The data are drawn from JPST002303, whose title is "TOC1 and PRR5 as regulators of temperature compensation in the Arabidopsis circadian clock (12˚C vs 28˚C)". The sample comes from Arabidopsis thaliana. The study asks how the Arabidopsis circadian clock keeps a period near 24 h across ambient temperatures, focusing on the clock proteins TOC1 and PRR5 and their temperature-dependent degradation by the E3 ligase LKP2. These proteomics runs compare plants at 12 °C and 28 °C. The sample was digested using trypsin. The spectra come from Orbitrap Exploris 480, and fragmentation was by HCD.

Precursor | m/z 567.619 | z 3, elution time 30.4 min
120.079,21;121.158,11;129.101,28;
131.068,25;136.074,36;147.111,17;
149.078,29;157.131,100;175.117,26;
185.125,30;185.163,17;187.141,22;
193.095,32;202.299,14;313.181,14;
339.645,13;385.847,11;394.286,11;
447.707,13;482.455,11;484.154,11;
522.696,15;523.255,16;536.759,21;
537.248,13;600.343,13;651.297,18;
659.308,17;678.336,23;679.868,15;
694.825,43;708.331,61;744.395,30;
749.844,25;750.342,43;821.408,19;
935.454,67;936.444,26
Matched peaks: 120.079 (F immonium); 157.131 (a2); 175.117 (y1); 185.125 (b2); 313.181 (b3); 523.255 (y4); 536.759 (y9++); 659.308 (y12++); 694.825 (y13++); 708.331 (y6); 749.844 (y14-H2O++); 750.342 (y14-NH3++); 821.408 (y7); 935.454 (y8)
Rank 1: ALQAGTSHNLGQNFSR [99%]
Chemical formula: C71H113N25O24
Theoretical neutral mass: 1699.8390 Da
Matched intensity: 53%
Bonds covered: 9 of 15
Observed mass: 1699.835 Da
Stretches of unproven order: A1-L2, G5-S7, G11-Q12, N13-S15